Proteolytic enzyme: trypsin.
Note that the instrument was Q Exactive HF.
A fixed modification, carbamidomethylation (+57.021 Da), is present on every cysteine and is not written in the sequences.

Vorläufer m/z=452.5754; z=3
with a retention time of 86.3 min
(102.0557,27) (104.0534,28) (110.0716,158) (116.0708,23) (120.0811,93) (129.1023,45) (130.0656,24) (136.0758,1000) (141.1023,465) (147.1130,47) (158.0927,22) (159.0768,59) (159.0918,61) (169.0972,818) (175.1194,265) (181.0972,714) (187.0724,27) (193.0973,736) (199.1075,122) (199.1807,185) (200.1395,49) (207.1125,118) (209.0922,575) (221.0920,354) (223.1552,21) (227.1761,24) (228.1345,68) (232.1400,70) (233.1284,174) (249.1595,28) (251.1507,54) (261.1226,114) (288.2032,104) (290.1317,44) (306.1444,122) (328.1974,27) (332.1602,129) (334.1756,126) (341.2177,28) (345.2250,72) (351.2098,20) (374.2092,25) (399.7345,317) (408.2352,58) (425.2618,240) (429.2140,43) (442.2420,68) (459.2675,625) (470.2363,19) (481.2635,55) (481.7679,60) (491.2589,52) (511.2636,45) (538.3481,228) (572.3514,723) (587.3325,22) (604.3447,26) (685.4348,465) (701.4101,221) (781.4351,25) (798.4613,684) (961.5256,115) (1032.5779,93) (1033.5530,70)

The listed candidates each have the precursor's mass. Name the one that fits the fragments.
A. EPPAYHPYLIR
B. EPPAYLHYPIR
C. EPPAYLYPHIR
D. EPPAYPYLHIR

Selected: D, EPPAYPYLHIR. The matched b and y ions number 7 for A, 7 for B, 8 for C and 10 for D.

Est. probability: 0.99
Assignments: 102.0557 is a1, 110.0716 is imm H, 136.0758 is imm Y, 158.0927 is y1-17, 175.1194 is y1, 199.1075 is a2, 209.0922 is b2-18, 288.2032 is y2, 306.1444 is b3-18, 332.1602 is int(PAY), 351.2098 is y5(2+), 374.2092 is int(PYL), 399.7345 is y6(2+), 408.2352 is y3-17, 425.2618 is y3, 429.2140 is int(PPAY), 481.2635 is y7(2+), 481.7679 is y7(2+) 13C, 511.2636 is int(PYLH), 538.3481 is y4, 701.4101 is y5, 781.4351 is y6-17, 798.4613 is y6, 961.5256 is y7